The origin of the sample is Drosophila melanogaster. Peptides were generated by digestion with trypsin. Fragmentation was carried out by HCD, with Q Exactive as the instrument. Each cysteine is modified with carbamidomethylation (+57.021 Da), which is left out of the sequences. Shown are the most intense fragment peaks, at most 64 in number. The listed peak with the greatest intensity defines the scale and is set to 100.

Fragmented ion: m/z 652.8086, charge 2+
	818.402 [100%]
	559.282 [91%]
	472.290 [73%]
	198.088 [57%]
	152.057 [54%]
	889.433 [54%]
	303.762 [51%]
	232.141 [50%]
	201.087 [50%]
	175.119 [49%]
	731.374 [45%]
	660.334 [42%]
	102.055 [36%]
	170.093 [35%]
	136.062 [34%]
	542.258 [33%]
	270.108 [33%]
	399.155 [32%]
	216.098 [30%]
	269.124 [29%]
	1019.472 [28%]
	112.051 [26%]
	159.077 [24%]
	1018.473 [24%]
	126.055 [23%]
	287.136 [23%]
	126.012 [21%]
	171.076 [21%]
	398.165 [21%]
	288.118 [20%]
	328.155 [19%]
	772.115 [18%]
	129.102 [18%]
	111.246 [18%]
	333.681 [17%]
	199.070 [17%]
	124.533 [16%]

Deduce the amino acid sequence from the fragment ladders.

The precursor is at m/z 652.8086, its charge is 2+, and its neutral mass is 1303.603 Da.

y fragments, read from the C-terminus, starting with one water and one proton (19.018):
y1 175.119: +156.101 = R
y2 232.141: +57.022 = G
y? 559.282: +327.141 = residues left unassigned
y? 660.334: +101.052 = T
y? 731.374: +71.040 = A
y? 818.402: +87.028 = S
y? 889.433: +71.031 = A
y? 1018.473: +129.040 = E
Gap from the last y ion to MH+: 286.14 = residues left unassigned

Reading the b ions from the N-terminus, with a proton (1.007) as the start:
b2 216.098: +215.091 = tentatively N + T, or Q + S, order unknown
b3 287.136: +71.038 = A

Putting the steps together: {215.091}AEASAT{327.141}GR. This is not a full sequence.

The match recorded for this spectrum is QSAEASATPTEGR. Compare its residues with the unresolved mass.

- QS: calculated 215.091, observed 215.091
- PTE: calculated 327.143, observed 327.141
Peptide mass: 1303.600 Da (calculated).

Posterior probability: 99%
Ion assignments: y1 = 175.119, y2 = 232.141, y5 = 559.282, y6 = 660.334, y7 = 731.374, y8 = 818.402, y9 = 889.433, y10 = 1018.473, b2 = 216.098, b3 = 287.136, y5-NH3 = 542.258, b2-H2O = 198.088, b2-NH3 = 199.070, b3-H2O = 269.124, b3-NH3 = 270.108, b4-H2O = 398.165, b4-NH3 = 399.155, internal SA = 159.077, internal AE = 201.087, internal SAE = 288.118, imm. E = 102.055, y10 M+1 = 1019.472